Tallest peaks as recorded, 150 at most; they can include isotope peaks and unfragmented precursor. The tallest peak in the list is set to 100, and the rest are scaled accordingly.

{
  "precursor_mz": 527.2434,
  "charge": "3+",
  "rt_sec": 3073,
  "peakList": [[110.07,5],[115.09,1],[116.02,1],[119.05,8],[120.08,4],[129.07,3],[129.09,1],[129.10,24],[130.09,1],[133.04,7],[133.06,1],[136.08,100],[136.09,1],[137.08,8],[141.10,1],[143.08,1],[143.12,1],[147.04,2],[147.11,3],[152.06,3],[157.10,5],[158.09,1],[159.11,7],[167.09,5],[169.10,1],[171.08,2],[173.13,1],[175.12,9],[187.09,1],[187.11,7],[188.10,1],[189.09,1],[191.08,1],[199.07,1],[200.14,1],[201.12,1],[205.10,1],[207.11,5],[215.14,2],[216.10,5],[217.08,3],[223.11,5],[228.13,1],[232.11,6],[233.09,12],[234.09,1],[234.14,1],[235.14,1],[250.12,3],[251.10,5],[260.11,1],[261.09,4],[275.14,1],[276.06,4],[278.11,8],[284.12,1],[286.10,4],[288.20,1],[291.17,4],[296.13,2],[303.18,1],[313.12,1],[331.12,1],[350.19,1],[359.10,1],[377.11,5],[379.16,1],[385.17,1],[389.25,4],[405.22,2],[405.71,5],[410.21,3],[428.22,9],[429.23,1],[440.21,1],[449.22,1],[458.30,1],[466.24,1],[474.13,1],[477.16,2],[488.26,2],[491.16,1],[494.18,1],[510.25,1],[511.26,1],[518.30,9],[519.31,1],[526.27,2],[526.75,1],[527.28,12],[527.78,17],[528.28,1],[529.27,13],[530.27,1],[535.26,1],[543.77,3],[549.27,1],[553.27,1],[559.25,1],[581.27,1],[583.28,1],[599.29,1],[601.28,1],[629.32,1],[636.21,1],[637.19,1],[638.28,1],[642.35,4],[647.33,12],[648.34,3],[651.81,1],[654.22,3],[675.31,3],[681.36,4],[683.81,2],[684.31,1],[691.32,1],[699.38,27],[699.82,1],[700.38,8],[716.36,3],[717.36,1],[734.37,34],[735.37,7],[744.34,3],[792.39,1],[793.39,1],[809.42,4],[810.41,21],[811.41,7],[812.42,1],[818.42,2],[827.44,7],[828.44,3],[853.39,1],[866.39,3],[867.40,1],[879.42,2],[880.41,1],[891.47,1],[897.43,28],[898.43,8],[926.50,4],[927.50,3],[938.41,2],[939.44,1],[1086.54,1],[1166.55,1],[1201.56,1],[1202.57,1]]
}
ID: YNTDC(cam)VQGLTH(cam)SK 70% / anything else 30%
Observed mass: 1578.708 Da
Fragment assignments: imm(H) (110.07), y1-H2O+ (129.10), y1-NH3+ (130.09), imm(C(cam)) (133.04), imm(Y) (136.08), imm(Y) iso1 (137.08), y1+ (147.11), int NT-CO (188.10), int TD-CO (189.09), int TD-H2O (199.07), int VQ-CO (200.14), int LT (215.14), int NT (216.10), int TD (217.08), int VQ (228.13), y2+ (234.14), a2+ (250.12), b2-H2O+ (260.11), b2-NH3+ (261.09), int DC(cam) (276.06), b2+ (278.11), int TH(cam) (296.13), int NTD-H2O (313.12), int NTD (331.12), y6++ (350.19), int TDC(cam)-H2O (359.10), int TDC(cam) (377.11), b3+ (379.16), y7-H2O++ (405.22), y3-H2O+ (410.21), y3+ (428.22), y3+ iso1 (429.23), int GLTH(cam) (466.24), b4-NH3+ (477.16), b4+ (494.18), y4-H2O+ (511.26), y4+ (529.27), y4+ iso1 (530.27), y9-NH3++ (535.26), y9++ (543.77), y10++ (601.28), b5-H2O+ (636.21), b5-NH3+ (637.19), y5+ (642.35), y11++ (651.81), b5+ (654.22), y6-H2O+ (681.36), y6+ (699.38), y12-H2O++ (699.82), y6+ iso1 (700.38), y7-H2O+ (809.42), y7-NH3+ (810.41), y7-NH3+ iso1 (811.41), y7-NH3+ iso2 (812.42), y7+ (827.44), y7+ iso1 (828.44), y8+ (926.50), y8+ iso1 (927.50), y9+ (1086.54), y10+ (1201.56), y10+ iso1 (1202.57)

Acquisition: The sample originates from Mus musculus. Recorded for this sample: genotype: wild type. Protein digestion was performed with trypsin. Fragmentation: HCD; instrument: Q Exactive Plus.